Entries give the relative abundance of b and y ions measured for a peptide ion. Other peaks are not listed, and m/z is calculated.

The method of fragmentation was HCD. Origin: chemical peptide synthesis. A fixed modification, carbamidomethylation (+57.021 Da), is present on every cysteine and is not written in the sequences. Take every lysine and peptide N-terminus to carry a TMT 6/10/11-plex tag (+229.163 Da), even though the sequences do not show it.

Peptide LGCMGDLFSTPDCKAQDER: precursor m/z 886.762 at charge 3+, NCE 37
175.119: 28 = y1
304.162: 100 = y2
343.254: 21 = b1
400.276: 8 = b2
560.306: 15 = b3
568.290: 34 = y7^2
618.284: 7 = y5
674.330: 18 = y9^2
691.347: 5 = b4
724.854: 4 = y10^2
768.370: 5 = y11^2
863.395: 66 = b6
898.446: 17 = y13^2
976.479: 21 = b7
1123.548: 9 = b8
1135.573: 6 = y7
1178.063: 12 = b17^2
1210.580: 5 = b9
1250.600: 6 = y8
1347.652: 9 = y9

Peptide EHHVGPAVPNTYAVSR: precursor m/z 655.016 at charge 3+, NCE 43
175.119: 26 = y1
262.151: 4 = y2
317.169: 45 = b3^2
359.213: 32 = b1
361.219: 5 = y3
366.703: 5 = b4^2
395.214: 23 = b5^2
432.257: 11 = y4
443.740: 11 = b6^2
479.259: 11 = b7^2
496.272: 100 = b2
595.320: 6 = y5
633.331: 33 = b3
634.341: 15 = b10^2
732.399: 9 = b4
810.410: 6 = y7
907.463: 39 = y8
1231.643: 9 = y12

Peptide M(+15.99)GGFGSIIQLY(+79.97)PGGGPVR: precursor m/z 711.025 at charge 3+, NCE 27
175.119: 10 = y1
320.182: 17 = y7^2
562.268: 12 = y10^2
618.810: 9 = y11^2
639.357: 100 = y7
782.370: 24 = b6
882.387: 36 = y8
895.455: 63 = b7
995.471: 27 = y9
1008.539: 34 = b8
1136.597: 17 = b9

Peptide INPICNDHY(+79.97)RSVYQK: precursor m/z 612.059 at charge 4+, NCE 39
343.254: 10 = b1
376.276: 14 = y1
457.297: 100 = b2
463.901: 4 = y8^3
504.334: 9 = y2
554.350: 4 = b3
593.613: 2 = b12^3
626.818: 5 = y7^2
695.348: 12 = y8^2
752.861: 4 = y9^2
766.466: 1 = y4
809.882: 5 = y10^2
827.465: 1 = b5
853.498: 2 = y5
889.916: 5 = b12^2
1056.535: 1 = b7

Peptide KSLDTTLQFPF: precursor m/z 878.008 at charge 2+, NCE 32
263.139: 50 = y2
410.207: 10 = y3
502.313: 4 = b5^2
552.837: 19 = b6^2
609.379: 30 = b7^2
673.408: 100 = b8^2
746.942: 21 = b9^2
787.544: 1 = b3
902.571: 6 = b4
1003.619: 2 = b5
1104.667: 4 = b6
1217.751: 7 = b7
1345.809: 13 = b8
1492.878: 4 = b9

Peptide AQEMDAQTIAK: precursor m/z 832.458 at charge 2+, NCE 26
301.207: 29 = b1
376.276: 53 = y1
429.266: 19 = b2
447.313: 53 = y2
558.308: 29 = b3
560.397: 22 = y3
661.445: 21 = y4
682.358: 4 = y10^2
689.349: 19 = b4
789.503: 12 = y5
804.376: 97 = b5
860.540: 100 = y6
875.413: 17 = b6
975.567: 19 = y7
1003.472: 29 = b7
1104.519: 24 = b8
1106.608: 31 = y8
1217.603: 30 = b9
1235.650: 12 = y9
1288.641: 31 = b10
1363.709: 23 = y10

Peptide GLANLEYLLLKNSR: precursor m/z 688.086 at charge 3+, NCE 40
175.119: 25 = y1
262.151: 9 = y2
287.192: 26 = b1
367.230: 4 = y4^2
376.194: 12 = y3
400.276: 31 = b2
423.772: 6 = y5^2
471.313: 32 = b3
480.314: 9 = y6^2
536.856: 9 = y7^2
585.356: 100 = b4
618.387: 24 = y8^2
682.909: 5 = y9^2
698.440: 41 = b5
733.452: 18 = y4
739.451: 5 = y10^2
796.472: 6 = y11^2
827.482: 95 = b6
831.991: 11 = y12^2
844.032: 5 = b11^2
846.536: 26 = y5
888.533: 4 = y13^2
901.053: 4 = b12^2
944.569: 19 = b13^2
959.620: 32 = y6
990.546: 41 = b7
1072.704: 20 = y7
1103.630: 20 = b8
1216.714: 10 = b9
1235.767: 21 = y8
1329.798: 4 = b10
1364.810: 16 = y9
1477.894: 6 = y10
1591.937: 5 = y11
1662.974: 2 = y12

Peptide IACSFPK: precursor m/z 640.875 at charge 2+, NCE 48
343.254: 84 = b1
376.276: 38 = y1
414.291: 43 = b2
473.328: 100 = y2
574.322: 31 = b3
620.397: 6 = y3
661.354: 22 = b4
707.429: 4 = y4
808.422: 5 = b5
867.460: 2 = y5
938.497: 3 = y6

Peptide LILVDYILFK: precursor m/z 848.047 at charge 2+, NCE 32
343.254: 89 = b1
376.276: 62 = y1
456.338: 94 = b2
523.344: 57 = y2
569.422: 82 = b3
636.428: 59 = y3
668.491: 56 = b4
749.512: 30 = y4
783.518: 100 = b5
912.576: 78 = y5
946.581: 45 = b6
1027.603: 70 = y6
1059.665: 47 = b7
1126.671: 53 = y7
1172.749: 37 = b8
1239.755: 62 = y8
1319.818: 13 = b9
1352.839: 45 = y9

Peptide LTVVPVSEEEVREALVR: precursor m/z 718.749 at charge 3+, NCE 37
175.119: 59 = y1
274.187: 4 = y2
343.254: 28 = b1
372.230: 2 = y6^2
387.271: 4 = y3
421.764: 41 = y7^2
444.302: 24 = b2
458.309: 18 = y4
486.285: 15 = y8^2
543.370: 57 = b3
550.807: 27 = y9^2
587.351: 12 = y5
615.328: 2 = y10^2
642.439: 100 = b4
658.844: 4 = y11^2
708.378: 2 = y12^2
739.492: 1 = b5
743.452: 1 = y6
756.904: 47 = y13^2
784.448: 4 = b12^2
806.439: 20 = y14^2
838.560: 10 = b6
842.521: 3 = y7
848.970: 6 = b13^2
855.973: 15 = y15^2
884.488: 20 = b14^2
906.497: 50 = y16^2
925.592: 4 = b7
941.030: 30 = b15^2
971.563: 2 = y8
990.564: 25 = b16^2
1054.635: 5 = b8
1100.606: 2 = y9
1183.677: 3 = b9
1312.720: 5 = b10
1316.680: 2 = y11
1512.802: 11 = y13
1611.870: 1 = y14